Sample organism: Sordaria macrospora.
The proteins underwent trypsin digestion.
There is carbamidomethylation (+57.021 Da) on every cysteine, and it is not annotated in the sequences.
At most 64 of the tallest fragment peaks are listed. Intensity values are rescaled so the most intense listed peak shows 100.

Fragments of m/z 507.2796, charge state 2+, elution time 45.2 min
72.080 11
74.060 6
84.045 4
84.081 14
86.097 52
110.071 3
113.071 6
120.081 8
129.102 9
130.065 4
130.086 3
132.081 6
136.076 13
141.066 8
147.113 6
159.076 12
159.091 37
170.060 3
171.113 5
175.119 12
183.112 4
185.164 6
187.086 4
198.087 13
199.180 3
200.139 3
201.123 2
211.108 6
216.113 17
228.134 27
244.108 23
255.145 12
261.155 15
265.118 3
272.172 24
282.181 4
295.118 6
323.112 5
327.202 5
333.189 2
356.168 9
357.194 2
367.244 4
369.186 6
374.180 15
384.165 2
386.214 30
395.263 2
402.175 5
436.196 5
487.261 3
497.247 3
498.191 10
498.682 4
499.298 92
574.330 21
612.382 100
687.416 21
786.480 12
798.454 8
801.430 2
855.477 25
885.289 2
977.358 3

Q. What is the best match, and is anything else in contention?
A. GTGWLINPR (confidence 99%)

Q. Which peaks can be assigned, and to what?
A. 74.060 imm T, 86.097 imm L/I, 141.066 b2-H2O+, 159.076 b2+, 159.091 imm W, 175.119 y1+, 198.087 b3-H2O+, 200.139 internal-IN-CO, 216.113 internal-GW-CO, 228.134 internal-IN, 244.108 internal-GW, 255.145 y2-NH3+, 272.172 y2+, 357.194 internal-GWL, 369.186 y3-NH3+, 374.180 a4+, 384.165 b4-H2O+, 386.214 y3+, 402.175 b4+, 497.247 b5-H2O+, 499.298 y4+, 612.382 y5+, 798.454 y6+, 855.477 y7+

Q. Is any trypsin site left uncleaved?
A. No, none.

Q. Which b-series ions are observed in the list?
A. b2 and b4.

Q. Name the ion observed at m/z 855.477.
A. m/z 855.477 corresponds to y7+, i.e. the last 7 residues (GWLINPR), charge 1+.